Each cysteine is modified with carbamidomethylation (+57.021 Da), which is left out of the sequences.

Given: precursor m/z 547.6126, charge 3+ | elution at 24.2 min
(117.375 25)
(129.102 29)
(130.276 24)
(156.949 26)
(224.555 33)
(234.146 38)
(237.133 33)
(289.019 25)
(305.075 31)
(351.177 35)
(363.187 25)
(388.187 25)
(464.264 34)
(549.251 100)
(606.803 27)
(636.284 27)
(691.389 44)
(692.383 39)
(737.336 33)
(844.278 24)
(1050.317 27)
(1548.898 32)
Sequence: LNVHVQVNTSGEESK (very high, 99%)
Formula: C68H113N21O26; Calculated mass: 1639.8166 Da; Precursor error: -0.4 ppm; Explained intensity: 54%; Taxon: Sordaria macrospora; Neutral mass: 1639.816 Da; Stretches of unproven order: L1-H4, V5-Q6, V7-N8, G11-E12, S14-K15
Labelled peaks:
  234.146 y2
  363.187 y3
  549.251 y5
  636.284 y6
  737.336 y7
  464.264 b4
  691.389 b6
  129.102 y1-H2O
  237.133 int VH
  351.177 int NVH

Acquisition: The sample was taken from Sordaria macrospora. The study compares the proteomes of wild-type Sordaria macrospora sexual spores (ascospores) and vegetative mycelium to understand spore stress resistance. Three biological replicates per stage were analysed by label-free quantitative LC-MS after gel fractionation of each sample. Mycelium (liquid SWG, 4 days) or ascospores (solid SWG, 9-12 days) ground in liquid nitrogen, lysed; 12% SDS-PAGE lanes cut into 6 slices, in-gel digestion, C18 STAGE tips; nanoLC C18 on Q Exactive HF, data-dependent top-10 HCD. Recorded for this sample: genotype: wild type; medium: SWG medium. Digestion protease: trypsin. Instrument: Q Exactive HF; fragmentation: HCD.